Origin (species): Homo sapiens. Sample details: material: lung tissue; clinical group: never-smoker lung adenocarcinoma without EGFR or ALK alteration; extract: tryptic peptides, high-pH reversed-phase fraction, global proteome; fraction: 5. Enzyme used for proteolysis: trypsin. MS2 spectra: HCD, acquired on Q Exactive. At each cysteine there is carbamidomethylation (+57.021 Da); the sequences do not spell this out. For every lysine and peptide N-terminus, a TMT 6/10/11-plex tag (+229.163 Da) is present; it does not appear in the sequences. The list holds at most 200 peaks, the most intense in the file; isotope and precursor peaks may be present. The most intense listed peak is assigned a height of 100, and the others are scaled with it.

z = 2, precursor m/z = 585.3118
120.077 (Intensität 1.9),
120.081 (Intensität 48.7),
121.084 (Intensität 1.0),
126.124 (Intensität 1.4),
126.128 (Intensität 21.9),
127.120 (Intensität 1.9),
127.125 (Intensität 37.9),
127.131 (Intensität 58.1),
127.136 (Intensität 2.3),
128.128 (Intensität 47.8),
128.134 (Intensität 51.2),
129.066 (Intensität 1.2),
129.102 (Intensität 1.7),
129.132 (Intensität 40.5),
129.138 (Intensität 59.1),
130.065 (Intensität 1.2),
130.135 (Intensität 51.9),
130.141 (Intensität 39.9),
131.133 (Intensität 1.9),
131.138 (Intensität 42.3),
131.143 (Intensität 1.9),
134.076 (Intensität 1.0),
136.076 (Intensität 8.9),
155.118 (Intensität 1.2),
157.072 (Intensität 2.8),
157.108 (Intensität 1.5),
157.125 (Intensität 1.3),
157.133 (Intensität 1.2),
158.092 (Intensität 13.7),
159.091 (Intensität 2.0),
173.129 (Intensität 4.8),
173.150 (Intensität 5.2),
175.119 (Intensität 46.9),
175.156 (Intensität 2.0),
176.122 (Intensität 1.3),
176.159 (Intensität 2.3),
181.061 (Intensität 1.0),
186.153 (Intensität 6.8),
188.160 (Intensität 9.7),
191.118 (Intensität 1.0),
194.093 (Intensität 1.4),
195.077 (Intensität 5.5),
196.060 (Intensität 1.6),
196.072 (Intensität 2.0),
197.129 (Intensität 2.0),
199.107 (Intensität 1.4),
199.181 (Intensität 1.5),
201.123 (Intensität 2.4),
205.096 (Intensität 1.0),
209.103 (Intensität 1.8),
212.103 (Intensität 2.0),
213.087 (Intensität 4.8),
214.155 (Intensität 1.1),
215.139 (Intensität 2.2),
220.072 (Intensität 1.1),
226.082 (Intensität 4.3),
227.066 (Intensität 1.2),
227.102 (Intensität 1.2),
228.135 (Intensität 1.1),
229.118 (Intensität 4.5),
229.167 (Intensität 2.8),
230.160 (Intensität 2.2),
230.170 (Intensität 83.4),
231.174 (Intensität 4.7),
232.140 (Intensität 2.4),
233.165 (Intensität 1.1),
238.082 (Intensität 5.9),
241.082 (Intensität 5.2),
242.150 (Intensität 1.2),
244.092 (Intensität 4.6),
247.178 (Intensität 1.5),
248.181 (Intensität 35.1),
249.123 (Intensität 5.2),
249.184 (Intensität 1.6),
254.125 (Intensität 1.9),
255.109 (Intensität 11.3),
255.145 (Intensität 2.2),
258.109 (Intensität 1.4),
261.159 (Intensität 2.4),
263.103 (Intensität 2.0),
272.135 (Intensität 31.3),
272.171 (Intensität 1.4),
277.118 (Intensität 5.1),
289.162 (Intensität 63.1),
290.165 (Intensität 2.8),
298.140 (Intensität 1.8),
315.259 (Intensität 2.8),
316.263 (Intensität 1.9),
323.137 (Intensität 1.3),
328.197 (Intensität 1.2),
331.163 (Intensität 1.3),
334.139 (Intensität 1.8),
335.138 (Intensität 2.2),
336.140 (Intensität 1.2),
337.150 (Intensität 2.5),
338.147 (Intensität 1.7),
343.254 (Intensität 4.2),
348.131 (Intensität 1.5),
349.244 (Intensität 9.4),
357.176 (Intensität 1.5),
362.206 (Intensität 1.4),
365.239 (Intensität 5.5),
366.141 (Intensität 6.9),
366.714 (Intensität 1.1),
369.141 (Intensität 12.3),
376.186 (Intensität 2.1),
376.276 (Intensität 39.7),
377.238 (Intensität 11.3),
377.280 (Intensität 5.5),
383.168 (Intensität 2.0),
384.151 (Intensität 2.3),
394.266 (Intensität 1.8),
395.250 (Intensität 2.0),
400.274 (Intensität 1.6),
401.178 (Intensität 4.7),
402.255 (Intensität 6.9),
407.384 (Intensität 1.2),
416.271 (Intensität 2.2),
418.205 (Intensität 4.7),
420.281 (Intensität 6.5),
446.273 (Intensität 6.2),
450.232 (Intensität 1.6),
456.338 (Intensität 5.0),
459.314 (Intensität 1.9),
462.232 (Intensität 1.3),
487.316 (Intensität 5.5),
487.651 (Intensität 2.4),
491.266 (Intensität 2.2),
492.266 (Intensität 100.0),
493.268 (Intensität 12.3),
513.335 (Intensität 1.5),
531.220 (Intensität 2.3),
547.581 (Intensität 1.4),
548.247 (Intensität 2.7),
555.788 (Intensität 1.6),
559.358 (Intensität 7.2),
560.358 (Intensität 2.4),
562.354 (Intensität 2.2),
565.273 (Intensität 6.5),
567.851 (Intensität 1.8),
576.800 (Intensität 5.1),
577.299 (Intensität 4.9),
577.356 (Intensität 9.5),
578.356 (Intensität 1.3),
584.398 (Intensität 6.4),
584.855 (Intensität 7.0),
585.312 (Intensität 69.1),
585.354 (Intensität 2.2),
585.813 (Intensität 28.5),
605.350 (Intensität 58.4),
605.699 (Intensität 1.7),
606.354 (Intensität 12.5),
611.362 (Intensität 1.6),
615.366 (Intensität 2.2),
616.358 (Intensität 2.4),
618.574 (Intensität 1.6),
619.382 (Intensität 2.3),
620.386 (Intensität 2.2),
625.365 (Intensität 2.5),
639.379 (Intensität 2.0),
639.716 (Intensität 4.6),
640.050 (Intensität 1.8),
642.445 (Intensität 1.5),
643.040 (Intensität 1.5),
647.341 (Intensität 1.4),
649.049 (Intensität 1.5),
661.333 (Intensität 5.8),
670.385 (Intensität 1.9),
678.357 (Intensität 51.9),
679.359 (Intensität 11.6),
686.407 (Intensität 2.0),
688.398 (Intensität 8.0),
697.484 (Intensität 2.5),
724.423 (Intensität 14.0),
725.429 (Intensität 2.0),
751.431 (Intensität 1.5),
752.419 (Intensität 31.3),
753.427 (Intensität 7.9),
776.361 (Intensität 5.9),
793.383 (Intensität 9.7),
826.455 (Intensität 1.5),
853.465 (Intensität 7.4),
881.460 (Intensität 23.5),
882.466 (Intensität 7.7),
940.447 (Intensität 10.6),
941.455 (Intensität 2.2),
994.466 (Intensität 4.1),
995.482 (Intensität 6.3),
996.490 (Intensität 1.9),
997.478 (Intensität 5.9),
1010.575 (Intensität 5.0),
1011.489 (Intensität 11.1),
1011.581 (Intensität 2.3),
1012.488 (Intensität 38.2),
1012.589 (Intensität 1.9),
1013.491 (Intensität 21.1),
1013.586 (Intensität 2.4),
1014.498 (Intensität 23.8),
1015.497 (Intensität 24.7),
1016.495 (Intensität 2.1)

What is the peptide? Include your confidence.
#1 FDLFENR (0.99)

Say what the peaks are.
120.081 (F immonium) | 121.084 (F immonium M+1) | 126.124 (reporter ion) | 126.128 (reporter ion) | 127.120 (reporter ion) | 127.125 (reporter ion) | 127.131 (reporter ion) | 127.136 (reporter ion) | 128.128 (reporter ion) | 128.134 (reporter ion) | 129.132 (reporter ion) | 129.138 (reporter ion) | 130.135 (reporter ion) | 130.141 (reporter ion) | 131.133 (reporter ion) | 131.138 (reporter ion) | 131.143 (reporter ion) | 157.108 (y1-H2O) | 158.092 (y1-NH3) | 175.119 (y1) | 176.122 (y1 M+1) | 201.123 (DL-CO internal) | 226.082 (EN-H2O internal) | 229.118 (DL internal) | 230.170 (intact tag) | 231.174 (intact tag M+1) | 233.165 (LF-CO internal) | 244.092 (EN internal) | 249.123 (FE-CO internal) | 261.159 (LF internal) | 272.135 (y2-NH3) | 277.118 (FE internal) | 289.162 (y2) | 290.165 (y2 M+1) | 349.244 (a1) | 376.186 (DLF internal) | 377.238 (b1) | 401.178 (y3-NH3) | 418.205 (y3) | 492.266 (b2) | 493.268 (b2 M+1) | 548.247 (y4-NH3) | 565.273 (y4) | 576.800 (parent-NH3++) | 577.299 (parent-NH3++ M+1) | 577.356 (a3) | 578.356 (a3 M+1) | 585.312 (parent++) | 585.813 (parent++ M+1) | 605.350 (b3) | 606.354 (b3 M+1) | 661.333 (y5-NH3) | 678.357 (y5) | 679.359 (y5 M+1) | 724.423 (a4) | 725.429 (a4 M+1) | 752.419 (b4) | 753.427 (b4 M+1) | 776.361 (y6-NH3) | 793.383 (y6) | 853.465 (a5) | 881.460 (b5) | 882.466 (b5 M+1)

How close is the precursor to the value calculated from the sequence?
Error +0.9 ppm vs. calculated m/z 585.3113.

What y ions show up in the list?
y1, y2, y3, y4, y5 and y6.

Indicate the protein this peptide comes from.
Heat shock protein HSP 90-alpha (HSP90AA1, P07900), residues 349 to 355.